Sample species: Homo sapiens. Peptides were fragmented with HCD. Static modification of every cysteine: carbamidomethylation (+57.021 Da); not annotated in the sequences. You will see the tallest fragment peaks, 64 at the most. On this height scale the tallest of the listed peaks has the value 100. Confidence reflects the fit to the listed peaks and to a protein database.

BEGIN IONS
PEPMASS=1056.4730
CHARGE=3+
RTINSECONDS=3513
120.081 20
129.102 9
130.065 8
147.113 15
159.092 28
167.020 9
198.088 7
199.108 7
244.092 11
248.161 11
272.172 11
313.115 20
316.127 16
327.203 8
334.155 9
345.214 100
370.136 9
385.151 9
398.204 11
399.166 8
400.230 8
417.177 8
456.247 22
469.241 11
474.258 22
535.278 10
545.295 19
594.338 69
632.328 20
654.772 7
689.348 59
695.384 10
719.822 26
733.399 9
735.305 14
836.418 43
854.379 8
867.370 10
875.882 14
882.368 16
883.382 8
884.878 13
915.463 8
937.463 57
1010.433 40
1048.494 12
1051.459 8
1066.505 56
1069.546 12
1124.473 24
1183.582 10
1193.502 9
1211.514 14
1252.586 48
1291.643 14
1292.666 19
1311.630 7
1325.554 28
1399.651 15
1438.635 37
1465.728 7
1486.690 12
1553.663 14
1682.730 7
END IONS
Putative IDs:
#1 [Gln->pyro-Glu]-QNSGLDHFQNSNIDQSFWETFGSAEPTK (99%)
Theoretical neutral mass: 3166.3904 Da
Mass error: +2.1 ppm
Intensity explained: 79%
Backbone bonds with an ion: 23 of 27
Protein match: ADP-ribosylation factor GTPase-activating protein 1 (ARFGAP1, Q8N6T3)
Taxon: Homo sapiens
Precursor neutral mass: 3166.397 Da
Fragment assignments: 120.081 -> immonium F, 129.102 -> y1-18, 147.113 -> y1, 159.092 -> immonium W, 198.088 -> a2, 199.108 -> int. PT, 244.092 -> int. DQ, 248.161 -> y2, 313.115 -> b3, 316.127 -> int. WE, 327.203 -> y3-18, 334.155 -> int. FW, 345.214 -> y3, 370.136 -> b4, 399.166 -> int. WET-18, 417.177 -> int. WET, 456.247 -> y4-18, 469.241 -> y9(2+), 474.258 -> y4, 545.295 -> y5, 632.328 -> y6, 654.772 -> b12-17(2+), 689.348 -> y7, 719.822 -> b13(2+), 735.305 -> b7, 836.418 -> y8, 854.379 -> a8, 875.882 -> b16-18(2+), 882.368 -> b8, 884.878 -> b16(2+), 937.463 -> y9, 1010.433 -> b9, 1048.494 -> y10-18, 1051.459 -> b18(2+), 1066.505 -> y10, 1124.473 -> b10, 1193.502 -> b11-18, 1211.514 -> b11, 1252.586 -> y11, 1325.554 -> b12, 1399.651 -> y12, 1438.635 -> b13, 1486.690 -> y13, 1553.663 -> b14